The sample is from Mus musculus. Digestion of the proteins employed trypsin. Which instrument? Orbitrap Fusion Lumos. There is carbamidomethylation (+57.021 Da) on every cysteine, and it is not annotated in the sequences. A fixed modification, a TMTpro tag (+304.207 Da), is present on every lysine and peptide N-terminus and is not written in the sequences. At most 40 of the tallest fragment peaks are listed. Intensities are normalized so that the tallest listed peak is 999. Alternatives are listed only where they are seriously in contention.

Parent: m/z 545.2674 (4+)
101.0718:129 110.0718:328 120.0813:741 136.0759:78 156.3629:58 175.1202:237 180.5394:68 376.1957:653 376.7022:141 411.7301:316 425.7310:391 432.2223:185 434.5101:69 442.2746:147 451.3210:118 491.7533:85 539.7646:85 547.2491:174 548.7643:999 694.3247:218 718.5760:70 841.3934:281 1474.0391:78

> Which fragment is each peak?
175.1202 (y1), 432.2223 (y3), 547.2491 (y4), 694.3247 (y5), 841.3934 (y6), 442.2746 (b1), 376.1957 (b4++), 425.7310 (b5++), 548.7643 (b7++), 539.7646 (b7-H2O++), 101.0718 (Q immonium), 110.0718 (H immonium), 120.0813 (F immonium)

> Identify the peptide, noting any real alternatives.
1. HHGDVMDLQFFDQER	high, 99%

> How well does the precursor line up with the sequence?
Calculation gives m/z 545.2644, hence an error of +5.5 ppm.

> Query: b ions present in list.
b1, b4, b5 and b7.